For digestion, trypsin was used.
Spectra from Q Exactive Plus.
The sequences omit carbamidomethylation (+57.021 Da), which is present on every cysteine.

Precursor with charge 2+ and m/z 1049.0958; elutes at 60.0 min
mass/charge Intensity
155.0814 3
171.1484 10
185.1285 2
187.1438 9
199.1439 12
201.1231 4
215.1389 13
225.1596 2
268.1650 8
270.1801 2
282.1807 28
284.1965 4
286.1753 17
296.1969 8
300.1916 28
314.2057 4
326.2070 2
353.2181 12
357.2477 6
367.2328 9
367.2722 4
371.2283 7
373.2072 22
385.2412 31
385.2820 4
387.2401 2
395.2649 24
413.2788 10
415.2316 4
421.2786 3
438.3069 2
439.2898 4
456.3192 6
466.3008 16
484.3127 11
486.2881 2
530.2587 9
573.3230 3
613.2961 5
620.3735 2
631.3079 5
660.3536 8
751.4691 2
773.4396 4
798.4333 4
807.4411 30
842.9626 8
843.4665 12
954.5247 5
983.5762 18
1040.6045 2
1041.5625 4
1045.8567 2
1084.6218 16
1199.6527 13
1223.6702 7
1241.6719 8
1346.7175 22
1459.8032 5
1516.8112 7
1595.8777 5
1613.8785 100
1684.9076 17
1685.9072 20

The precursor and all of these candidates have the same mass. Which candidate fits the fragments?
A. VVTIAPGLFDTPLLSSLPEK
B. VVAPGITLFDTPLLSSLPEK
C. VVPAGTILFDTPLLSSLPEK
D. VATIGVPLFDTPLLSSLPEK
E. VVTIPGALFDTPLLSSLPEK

Candidate A, VVTIAPGLFDTPLLSSLPEK.

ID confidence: 99%
Explained peaks: 373.21 [y_3], 486.29 [y_4], 573.32 [y_5], 660.35 [y_6], 773.44 [y_7], 983.58 [y_9], 1084.62 [y_10], 1199.65 [y_11], 1346.72 [y_12], 1459.80 [y_13], 1516.81 [y_14], 1613.88 [y_15], 807.44 [y_15^2+], 1684.91 [y_16], 842.96 [y_16^2+], 199.14 [b_2], 300.19 [b_3], 413.28 [b_4], 484.31 [b_5], 751.47 [b_8], 1595.88 [y_15-H2O], 798.43 [y_15-H2O^2+], 282.18 [b_3-H2O], 395.26 [b_4-H2O], 466.30 [b_5-H2O], 620.37 [b_7-H2O], 171.15 [a_2], 385.28 [a_4], 456.32 [a_5], 155.08 [PG internal], 185.13 [IA internal], 187.14 [TI-CO internal], 201.12 [VT internal], 215.14 [TI internal], 268.17 [PGL internal], 286.18 [TIA internal], 296.20 [VTI-H2O internal], 314.21 [VTI internal], 385.24 [VTIA internal], 415.23 [PGLF internal], 530.26 [PGLFD internal], 631.31 [PGLFDT internal], 843.47 [y_16^2+ isotope], 1685.91 [y_16 isotope]